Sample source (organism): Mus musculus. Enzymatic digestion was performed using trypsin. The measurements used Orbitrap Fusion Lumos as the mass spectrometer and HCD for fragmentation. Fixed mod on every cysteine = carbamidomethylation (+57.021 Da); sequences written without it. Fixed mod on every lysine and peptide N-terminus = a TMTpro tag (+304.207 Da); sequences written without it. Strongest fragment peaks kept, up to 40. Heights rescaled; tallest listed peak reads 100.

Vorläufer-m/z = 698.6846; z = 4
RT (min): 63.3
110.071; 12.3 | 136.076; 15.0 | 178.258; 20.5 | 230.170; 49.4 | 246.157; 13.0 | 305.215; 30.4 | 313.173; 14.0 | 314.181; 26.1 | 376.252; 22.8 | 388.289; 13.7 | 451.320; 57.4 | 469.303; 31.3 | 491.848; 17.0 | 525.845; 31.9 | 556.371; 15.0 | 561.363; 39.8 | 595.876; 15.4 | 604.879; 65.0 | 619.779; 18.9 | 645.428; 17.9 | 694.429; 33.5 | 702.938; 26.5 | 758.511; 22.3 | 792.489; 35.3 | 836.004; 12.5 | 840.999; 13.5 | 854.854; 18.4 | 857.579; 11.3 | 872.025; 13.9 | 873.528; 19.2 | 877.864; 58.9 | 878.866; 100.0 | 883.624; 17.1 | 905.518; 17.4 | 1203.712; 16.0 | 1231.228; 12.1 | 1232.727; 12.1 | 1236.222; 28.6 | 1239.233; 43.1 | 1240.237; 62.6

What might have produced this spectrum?
AKELASPVFEEVKK - high, 99%

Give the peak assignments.
y1+ +K at 451.320, y2+ +K at 883.624, y3++ +V at 491.848, y4++ +E at 556.371, y6++ +FE at 694.429, y8++ +PV at 792.489, y9++ +S at 836.004, b1+ +A at 376.252, b3++ +KE at 469.303, b4++ +L at 525.845, b5++ +A at 561.363, b6++ +S at 604.879, b8++ +PV at 702.938, b10++ +FE at 840.999, b11++ +E at 905.518, b6-H2O++ at 595.876, tag ion at 305.215

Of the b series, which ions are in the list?
b1, b3, b4, b5, b6, b8, b10 and b11.

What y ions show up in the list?
y1, y2, y3, y4, y6, y8 and y9.